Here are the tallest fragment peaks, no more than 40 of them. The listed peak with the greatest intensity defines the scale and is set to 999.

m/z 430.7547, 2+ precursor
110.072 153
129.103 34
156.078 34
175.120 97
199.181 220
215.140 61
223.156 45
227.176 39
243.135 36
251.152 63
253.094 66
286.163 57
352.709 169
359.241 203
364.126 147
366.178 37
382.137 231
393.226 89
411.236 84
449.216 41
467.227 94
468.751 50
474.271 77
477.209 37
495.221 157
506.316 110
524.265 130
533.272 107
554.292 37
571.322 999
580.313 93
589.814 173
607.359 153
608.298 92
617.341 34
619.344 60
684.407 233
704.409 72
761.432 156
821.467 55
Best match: VGPTLFAR
How sure: almost certain
Could also be: none found
Mods: none
Mass error: +3.8 ppm
Share of listed intensity explained: 16%
Neutral mass: 859.495 Da
Specificity: one end was not made by the enzyme
Residues whose order the peaks leave open: T4-L5, F6-A7
Annotation: {"129.103": "a2", "175.120": "y1", "352.709": "y6++", "393.226": "y3", "607.359": "y5", "704.409": "y6", "761.432": "y7"}

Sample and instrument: The sample was obtained from Desulfofundulus sp. TPOSR. Sample conditions: strain: TPOSR (DSM 110707); genome: GCF_011393055.1; material: cells; treatment: lactate (20 mM) as electron donor; time: mid-exponential phase. Peptides were generated by digestion with trypsin. Spectra from Orbitrap Exploris 480, fragmentation method HCD.